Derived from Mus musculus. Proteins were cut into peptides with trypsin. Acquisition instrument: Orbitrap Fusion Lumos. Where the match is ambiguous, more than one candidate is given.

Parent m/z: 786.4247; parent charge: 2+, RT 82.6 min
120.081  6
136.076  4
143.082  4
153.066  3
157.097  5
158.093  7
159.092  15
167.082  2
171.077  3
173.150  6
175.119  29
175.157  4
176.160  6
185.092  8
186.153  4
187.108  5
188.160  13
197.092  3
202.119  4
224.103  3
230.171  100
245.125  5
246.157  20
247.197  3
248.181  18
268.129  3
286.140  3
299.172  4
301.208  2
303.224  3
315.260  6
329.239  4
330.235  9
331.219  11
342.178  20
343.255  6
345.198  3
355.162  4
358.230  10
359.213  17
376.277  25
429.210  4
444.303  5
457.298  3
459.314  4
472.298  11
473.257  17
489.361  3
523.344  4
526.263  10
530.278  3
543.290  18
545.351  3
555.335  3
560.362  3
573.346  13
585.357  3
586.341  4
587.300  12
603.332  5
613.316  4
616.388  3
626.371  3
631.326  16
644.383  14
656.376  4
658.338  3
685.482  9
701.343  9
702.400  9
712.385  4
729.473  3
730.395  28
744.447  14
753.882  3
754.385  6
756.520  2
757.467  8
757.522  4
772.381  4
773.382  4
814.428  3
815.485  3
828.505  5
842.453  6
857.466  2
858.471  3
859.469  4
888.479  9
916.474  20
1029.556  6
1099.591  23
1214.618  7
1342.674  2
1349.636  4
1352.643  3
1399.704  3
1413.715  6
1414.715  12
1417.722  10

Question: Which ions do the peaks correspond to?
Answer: {"y1": 175.119, "y5": 543.290, "y6": 656.376, "y7": 842.453, "y10": 1099.591, "y11": 1214.618, "b1": 358.230, "b2": 473.257, "b3": 530.278, "b4": 631.326, "b5": 730.395, "b6": 916.474, "b7": 1029.556, "y1-NH3": 158.093, "y2-NH3": 245.125, "y3-NH3": 342.178, "y4-NH3": 429.210, "y5-NH3": 526.263, "b4-H2O": 613.316, "b5-H2O": 712.385, "a1": 330.235, "a4": 603.332, "a5": 702.400, "a6": 888.479, "imm. W": 159.092, "intact tag": 230.171}

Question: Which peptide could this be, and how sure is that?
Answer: [TMT6plex]-QDGTVWIPSPSR
Probability: 0.99
Other possibilities: n/a

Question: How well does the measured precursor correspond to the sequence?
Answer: The computed m/z is 786.4226; the error is therefore +2.7 ppm.

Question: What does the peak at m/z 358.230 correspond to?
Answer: Ion b1 is the peak at m/z 358.230: the first residue (Q), charge 1+.